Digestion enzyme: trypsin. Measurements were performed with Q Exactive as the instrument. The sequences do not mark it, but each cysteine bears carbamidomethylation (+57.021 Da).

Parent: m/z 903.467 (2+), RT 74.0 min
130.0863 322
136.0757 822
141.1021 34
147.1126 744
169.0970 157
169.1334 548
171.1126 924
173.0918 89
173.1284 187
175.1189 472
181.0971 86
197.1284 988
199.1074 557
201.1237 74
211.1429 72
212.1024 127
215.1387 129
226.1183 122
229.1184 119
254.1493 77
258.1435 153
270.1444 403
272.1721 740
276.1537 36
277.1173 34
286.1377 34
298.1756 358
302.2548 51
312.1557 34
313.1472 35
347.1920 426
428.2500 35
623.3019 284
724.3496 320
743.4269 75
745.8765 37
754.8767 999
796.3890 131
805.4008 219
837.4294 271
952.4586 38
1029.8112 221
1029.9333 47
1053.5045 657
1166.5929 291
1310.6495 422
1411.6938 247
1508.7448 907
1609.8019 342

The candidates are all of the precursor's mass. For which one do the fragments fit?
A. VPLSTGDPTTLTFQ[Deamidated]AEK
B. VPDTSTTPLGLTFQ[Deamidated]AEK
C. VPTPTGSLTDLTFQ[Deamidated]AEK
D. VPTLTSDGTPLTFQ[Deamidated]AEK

Answer: C, VPTPTGSLTDLTFQ[Deamidated]AEK.

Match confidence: confident, 98%
Fragment matches: 147.1126 [y1] | 276.1537 [y2] | 347.1920 [y3] | 623.3019 [y5] | 724.3496 [y6] | 837.4294 [y7] | 952.4586 [y8] | 1053.5045 [y9] | 1166.5929 [y10] | 1310.6495 [y12] | 1411.6938 [y13] | 1508.7448 [y14] | 754.8767 [y14(2+)] | 1609.8019 [y15] | 805.4008 [y15(2+)] | 197.1284 [b2] | 298.1756 [b3] | 130.0863 [y1-NH3] | 258.1435 [y2-H2O] | 745.8765 [y14-H2O(2+)] | 796.3890 [y15-H2O(2+)] | 169.1334 [a2] | 171.1126 [PT-CO internal] | 173.1284 [SL-CO internal] | 181.0971 [PT-H2O internal] | 199.1074 [PT internal] | 201.1237 [SL internal] | 215.1387 [LT internal] | 229.1184 [DL internal] | 277.1173 [FQ[Deamidated] internal]